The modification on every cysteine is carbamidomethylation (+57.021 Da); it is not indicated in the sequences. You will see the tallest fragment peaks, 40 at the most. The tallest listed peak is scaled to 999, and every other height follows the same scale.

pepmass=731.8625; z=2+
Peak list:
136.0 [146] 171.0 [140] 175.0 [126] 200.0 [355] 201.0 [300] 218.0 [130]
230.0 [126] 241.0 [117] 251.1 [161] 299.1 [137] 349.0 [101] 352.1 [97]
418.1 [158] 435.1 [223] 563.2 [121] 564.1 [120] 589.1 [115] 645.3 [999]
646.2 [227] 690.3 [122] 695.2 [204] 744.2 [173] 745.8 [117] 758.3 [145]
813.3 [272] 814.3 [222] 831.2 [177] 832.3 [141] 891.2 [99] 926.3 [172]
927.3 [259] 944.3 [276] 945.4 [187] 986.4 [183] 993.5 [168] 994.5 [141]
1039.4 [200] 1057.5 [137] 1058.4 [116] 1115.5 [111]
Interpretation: IHTNDYSLLSTQA (99%)
Elemental formula: C63H99N17O23 | Intensity explained: 40% | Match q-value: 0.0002 | Source protein: Nitrogenase iron-molybdenum cofactor biosynthesis protein NifE (nifEN, Q9KJL7) | Location: 924-936 | Order taken from the database: I1-H2, N4-Y6, S10-T11, Q12-A13
Peak labels: 136.0 is imm. Y, 200.0 is y2-H2O, 218.0 is y2, 251.1 is b2, 352.1 is b3, 563.2 is b5-H2O, 744.2 is b6, 813.3 is b7-H2O, 831.2 is b7, 926.3 is b8-H2O, 927.3 is b8-NH3, 944.3 is b8, 945.4 is b8 isotope, 1039.4 is b9-H2O, 1057.5 is b9, 1058.4 is b9 isotope

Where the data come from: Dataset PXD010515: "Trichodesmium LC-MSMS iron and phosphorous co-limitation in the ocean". The sample originates from Trichodesmium erythraeum IMS101. Experimental condition: strain: IMS101. The peptides come from proteins digested with trypsin. These spectra were measured on Orbitrap Fusion. Low-resolution MS/MS; allow 0.5 m/z on fragment masses.